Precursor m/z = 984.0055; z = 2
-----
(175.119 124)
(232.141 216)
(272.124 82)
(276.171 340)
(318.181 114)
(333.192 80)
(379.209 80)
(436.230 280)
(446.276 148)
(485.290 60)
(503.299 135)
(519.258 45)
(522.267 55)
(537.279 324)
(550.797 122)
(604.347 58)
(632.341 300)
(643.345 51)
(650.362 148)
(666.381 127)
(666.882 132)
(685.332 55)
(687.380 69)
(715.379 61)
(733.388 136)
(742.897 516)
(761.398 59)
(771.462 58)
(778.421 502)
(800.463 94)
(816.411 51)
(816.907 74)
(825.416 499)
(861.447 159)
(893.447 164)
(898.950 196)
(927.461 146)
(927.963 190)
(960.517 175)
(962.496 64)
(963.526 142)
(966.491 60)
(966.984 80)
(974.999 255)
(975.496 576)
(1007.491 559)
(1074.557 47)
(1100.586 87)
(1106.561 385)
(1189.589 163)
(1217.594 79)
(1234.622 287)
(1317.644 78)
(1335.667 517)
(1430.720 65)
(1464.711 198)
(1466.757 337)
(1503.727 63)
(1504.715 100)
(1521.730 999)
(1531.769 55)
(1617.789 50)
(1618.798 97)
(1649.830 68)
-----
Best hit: LGFKGETQVNDQLTGFGR
Confidence in the match: very strong, 99%
Mods: none; Share of listed intensity explained: 80%; Source protein: Porin OmpC (ompC, A0A6L9JEQ6); Taxon: Photorhabdus laumondii; Observed mass: 1965.996 Da
Peaks accounted for:
y(1) +R: 175.119
y(2) +G: 232.141
y(3) +F: 379.209
y(4) +G: 436.230
y(5) +T: 537.279
y(6) +L: 650.362
y(7) +Q: 778.421
y(8) +D: 893.447
y(9) +N: 1007.491
y(10) +V: 1106.561
y(11) +Q: 1234.622
y(12) +T: 1335.667
y(13) +E: 1464.711
y(14) +G: 1521.730
y(15) +K: 1649.830
y(15)++: 825.416
y(16)++ +F: 898.950
y(17)++ +G: 927.461
b(3) +LGF: 318.181
b(4) +K: 446.276
b(5) +G: 503.299
b(6) +E: 632.341
b(7) +T: 733.388
b(8) +Q: 861.447
b(9) +V: 960.517
b(10) +N: 1074.557
b(11) +D: 1189.589
b(12) +Q: 1317.644
b(13) +L: 1430.720
b(14) +T: 1531.769
y(11)-NH3: 1217.594
y(14)-H2O: 1503.727
y(14)-NH3: 1504.715
y(15)-H2O++: 816.411
y(15)-NH3++: 816.907
b(5)-H2O: 485.290
b(7)-H2O: 715.379
a(6): 604.347
prec-H2O++: 974.999
prec-NH3++: 975.496
FK internal: 276.171
GFK internal: 333.192
y(17)++ iso1: 927.963

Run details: organism=Photorhabdus laumondii. The peptides come from proteins digested with trypsin. MS used: Q Exactive.